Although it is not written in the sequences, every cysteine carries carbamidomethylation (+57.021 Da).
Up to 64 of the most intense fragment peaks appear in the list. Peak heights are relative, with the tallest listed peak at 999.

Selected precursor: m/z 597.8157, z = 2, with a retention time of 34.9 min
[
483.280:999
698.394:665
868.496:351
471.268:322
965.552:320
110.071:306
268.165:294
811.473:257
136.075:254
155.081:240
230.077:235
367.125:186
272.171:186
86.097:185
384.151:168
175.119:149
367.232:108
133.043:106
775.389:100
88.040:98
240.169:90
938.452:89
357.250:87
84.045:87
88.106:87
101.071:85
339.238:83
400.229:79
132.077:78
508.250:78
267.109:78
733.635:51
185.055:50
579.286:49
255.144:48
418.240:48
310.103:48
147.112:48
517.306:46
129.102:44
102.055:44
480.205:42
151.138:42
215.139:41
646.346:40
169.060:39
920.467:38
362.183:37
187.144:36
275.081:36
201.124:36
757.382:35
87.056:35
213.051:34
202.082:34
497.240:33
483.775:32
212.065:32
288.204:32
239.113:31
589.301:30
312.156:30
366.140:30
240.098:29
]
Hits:
1. DNPGLVQAQPR (99%)
Formula: C50H83N17O17 | Bond coverage: 8 of 10 | Protein: Tensin-3 (TNS3, Q68CZ2) | Organism: Homo sapiens | Order taken from the database: D1-N2, V6-Q7
Fragment ions: immonium Q-NH3 = 84.05, immonium L/I = 86.10, immonium N = 87.06, a1 = 88.04, immonium Q = 101.07, int PG = 155.08, y1 = 175.12, a2 = 202.08, b2-H2O = 212.07, b2-NH3 = 213.05, b2 = 230.08, y2-NH3 = 255.14, int PGL = 268.17, y2 = 272.17, b3-NH3 = 310.10, b4-H2O = 366.14, b4-NH3 = 367.13, int PGLV = 367.23, b4 = 384.15, y3 = 400.23, y4 = 471.27, b5-NH3 = 480.21, y9 2+ = 483.28, b5 = 497.24, parent-NH3 2+ = 589.30, y6 = 698.39, y7 = 811.47, y8 = 868.50, y9 = 965.55

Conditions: This sample is of Homo sapiens origin. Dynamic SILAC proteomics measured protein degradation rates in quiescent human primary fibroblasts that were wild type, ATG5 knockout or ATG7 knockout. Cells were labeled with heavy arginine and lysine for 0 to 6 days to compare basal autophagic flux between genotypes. Conditions of this sample: strain: HCA2-hTert; material: primary fibroblasts; genotype: wild type; treatment: heavy SILAC labeling (13C6 Arg, 13C6 Lys); time: 4 days of labeling; medium: SILAC MEM with 15% dialyzed FBS; setting: confluent quiescent culture; fraction: 3. Fragmentation by HCD.